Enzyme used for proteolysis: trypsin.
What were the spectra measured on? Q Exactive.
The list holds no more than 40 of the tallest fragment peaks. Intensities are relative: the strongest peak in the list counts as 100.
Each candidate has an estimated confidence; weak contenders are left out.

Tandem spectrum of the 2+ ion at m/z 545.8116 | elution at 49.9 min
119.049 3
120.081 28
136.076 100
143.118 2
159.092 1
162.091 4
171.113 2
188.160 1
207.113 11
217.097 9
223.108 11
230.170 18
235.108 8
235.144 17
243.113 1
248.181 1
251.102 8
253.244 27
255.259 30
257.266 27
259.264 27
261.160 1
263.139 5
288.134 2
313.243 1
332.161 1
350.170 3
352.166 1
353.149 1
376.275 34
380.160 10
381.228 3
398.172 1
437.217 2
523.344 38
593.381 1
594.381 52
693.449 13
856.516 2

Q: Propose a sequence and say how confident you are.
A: FSYVAFK[TMT6plex]
Match confidence: 99%

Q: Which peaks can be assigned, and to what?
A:
120.081  Imm-F
136.076  Imm-Y
143.118  internal-VA-CO
171.113  internal-VA
207.113  a2
217.097  b2-H2O
223.108  internal-SY-CO
230.170  tag ion
235.108  b2
235.144  internal-YV-CO
251.102  internal-SY
263.139  internal-YV
332.161  internal-SYV-H2O
350.170  internal-SYV
376.275  y1
380.160  b3-H2O
398.172  b3
523.344  y2
594.381  y3
693.449  y4
856.516  y5